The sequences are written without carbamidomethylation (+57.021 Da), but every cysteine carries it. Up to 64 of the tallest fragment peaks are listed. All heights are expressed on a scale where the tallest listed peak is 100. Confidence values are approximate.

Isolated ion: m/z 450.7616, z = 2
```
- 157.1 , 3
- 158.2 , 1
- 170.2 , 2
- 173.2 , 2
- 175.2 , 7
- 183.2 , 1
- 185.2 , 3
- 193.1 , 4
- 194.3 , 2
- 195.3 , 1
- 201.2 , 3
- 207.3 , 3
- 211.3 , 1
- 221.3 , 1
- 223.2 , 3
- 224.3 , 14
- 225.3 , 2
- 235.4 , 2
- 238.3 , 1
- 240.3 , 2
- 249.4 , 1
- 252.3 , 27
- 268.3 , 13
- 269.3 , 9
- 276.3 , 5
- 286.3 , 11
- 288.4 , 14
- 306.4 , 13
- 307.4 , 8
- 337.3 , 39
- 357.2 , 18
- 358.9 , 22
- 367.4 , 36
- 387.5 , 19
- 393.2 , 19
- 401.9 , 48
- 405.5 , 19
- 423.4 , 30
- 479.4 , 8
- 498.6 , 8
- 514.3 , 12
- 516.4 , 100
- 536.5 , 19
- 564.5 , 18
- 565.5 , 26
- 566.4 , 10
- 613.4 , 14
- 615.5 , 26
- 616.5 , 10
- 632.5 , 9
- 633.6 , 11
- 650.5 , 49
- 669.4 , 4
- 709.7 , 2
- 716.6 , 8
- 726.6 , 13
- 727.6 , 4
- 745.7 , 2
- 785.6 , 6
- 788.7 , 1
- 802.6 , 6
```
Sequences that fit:
* (fo)-GVTVEVIR [85%]
Explained intensity: 40%; Bond coverage: 6 of 7; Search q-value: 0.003; Protein: SH3 and PX domain-containing protein 2A (SH3PXD2A, Q5TCZ1); Location: 290-297
Fragment assignments:
y1 175.2
b2 185.2
b3-H2O 268.3
b3 286.3
y2 288.4
y6++ 358.9
b4-H2O 367.4
y3 387.5
b5 514.3
y4 516.4
b6 613.4
y5 615.5
y5 13C 616.5
y6 716.6
b7 726.6
b7 13C 727.6

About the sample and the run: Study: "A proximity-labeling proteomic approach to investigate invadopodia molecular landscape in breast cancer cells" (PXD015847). Derived from Homo sapiens. Conditions of this sample: strain: MDA-MB-231; material: cells; extract: avidin pulldown of biotinylated proteins. Peptides were produced with trypsin as the protease. The instrument in this experiment was LTQ Orbitrap Velos. Fragment tolerance: 0.5 m/z.